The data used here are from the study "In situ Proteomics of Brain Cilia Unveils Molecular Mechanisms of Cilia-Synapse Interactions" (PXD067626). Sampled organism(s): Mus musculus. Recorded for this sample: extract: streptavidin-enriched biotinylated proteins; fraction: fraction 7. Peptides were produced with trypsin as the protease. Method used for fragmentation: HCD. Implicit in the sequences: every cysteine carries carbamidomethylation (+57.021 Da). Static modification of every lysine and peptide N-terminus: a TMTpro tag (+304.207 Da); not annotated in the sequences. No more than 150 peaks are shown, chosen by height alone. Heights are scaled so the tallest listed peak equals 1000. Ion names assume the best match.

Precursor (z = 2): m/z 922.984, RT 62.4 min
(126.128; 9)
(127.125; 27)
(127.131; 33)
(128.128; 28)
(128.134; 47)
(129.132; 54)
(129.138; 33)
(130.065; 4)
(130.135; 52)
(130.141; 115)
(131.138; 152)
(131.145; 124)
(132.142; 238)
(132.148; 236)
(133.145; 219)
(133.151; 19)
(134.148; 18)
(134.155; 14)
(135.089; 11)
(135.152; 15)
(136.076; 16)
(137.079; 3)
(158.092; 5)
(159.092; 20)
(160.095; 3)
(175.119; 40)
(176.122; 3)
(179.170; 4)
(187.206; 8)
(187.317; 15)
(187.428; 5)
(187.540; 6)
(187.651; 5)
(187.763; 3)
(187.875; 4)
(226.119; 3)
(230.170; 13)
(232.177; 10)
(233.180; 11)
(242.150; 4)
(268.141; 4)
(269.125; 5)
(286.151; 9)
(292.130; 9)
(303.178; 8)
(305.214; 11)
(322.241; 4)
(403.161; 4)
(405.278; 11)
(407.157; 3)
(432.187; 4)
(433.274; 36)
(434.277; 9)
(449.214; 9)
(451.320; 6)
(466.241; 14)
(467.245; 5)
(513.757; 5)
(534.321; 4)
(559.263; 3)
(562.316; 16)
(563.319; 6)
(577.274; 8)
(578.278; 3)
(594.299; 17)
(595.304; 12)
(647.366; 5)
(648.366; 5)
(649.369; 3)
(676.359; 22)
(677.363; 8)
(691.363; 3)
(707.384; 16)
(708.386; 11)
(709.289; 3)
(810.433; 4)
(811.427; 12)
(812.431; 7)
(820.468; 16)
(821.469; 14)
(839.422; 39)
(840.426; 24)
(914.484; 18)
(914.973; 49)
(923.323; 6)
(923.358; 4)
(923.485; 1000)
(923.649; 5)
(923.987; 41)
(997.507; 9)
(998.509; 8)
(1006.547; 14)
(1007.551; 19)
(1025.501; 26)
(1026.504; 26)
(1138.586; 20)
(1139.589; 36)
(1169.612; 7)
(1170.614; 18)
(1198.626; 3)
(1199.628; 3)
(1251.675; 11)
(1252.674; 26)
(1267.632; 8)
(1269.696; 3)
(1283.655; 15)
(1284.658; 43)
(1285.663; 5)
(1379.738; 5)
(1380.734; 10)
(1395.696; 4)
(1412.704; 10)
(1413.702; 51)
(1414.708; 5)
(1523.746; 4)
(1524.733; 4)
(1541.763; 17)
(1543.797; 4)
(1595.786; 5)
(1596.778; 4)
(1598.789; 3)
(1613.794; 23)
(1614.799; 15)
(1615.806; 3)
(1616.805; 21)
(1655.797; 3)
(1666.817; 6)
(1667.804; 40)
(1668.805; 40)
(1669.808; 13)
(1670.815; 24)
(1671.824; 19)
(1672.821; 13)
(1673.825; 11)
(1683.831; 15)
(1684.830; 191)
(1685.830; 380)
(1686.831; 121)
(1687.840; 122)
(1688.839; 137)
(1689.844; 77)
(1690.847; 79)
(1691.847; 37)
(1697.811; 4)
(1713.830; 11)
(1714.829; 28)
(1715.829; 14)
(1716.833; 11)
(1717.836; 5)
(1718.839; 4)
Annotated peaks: reporter ion 126.128; reporter ion 127.125; reporter ion 127.131; reporter ion 128.128; reporter ion 128.134; reporter ion 129.132; reporter ion 129.138; reporter ion 130.135; reporter ion 130.141; reporter ion 131.138; reporter ion 131.145; reporter ion 132.142; reporter ion 132.148; reporter ion 133.145; reporter ion 133.151; reporter ion 134.148; reporter ion 134.155; reporter ion 135.152; Imm-Y 136.076; Imm-Y M+1 137.079; y1-NH3 158.092; Imm-W 159.092; Imm-W M+1 160.095; y1 175.119; y1 M+1 176.122; y2-NH3 286.151; y2 303.178; intact tag 305.214; a1 405.278; internal-ENY 407.157; b1 433.274; b1 M+1 434.277; y3-NH3 449.214; y3 466.241; y3 M+1 467.245; a2 534.321; b2 562.316; b2 M+1 563.319; y4-NH3 577.274; y4-NH3 M+1 578.278; y4 594.299; y4 M+1 595.304; a3 648.366; a3 M+1 649.369; b3 676.359; b3 M+1 677.363; y5 707.384; y5 M+1 708.386; a4 811.427; a4 M+1 812.431; y6 820.468; y6 M+1 821.469; b4 839.422; b4 M+1 840.426; a5 997.507; a5 M+1 998.509; y7 1006.547; b5 1025.501; b5 M+1 1026.504; b6 1138.586; y8 1169.612; b7 1251.675; y9 1283.655; b8 1379.738; y10 1412.704
Proposed peptide: QENYWLIQYQR (99%)
PTMs: only the fixed ones
Calculated monoisotopic mass: 1843.9542 Da
Explained intensity: 40%
Cleavages seen: 10 of 10
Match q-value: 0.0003
From protein: E3 ubiquitin-protein ligase LRSAM1 (Lrsam1, Q80ZI6)
Location: 544-554
Species: Mus musculus
Neutral mass: 1843.953 Da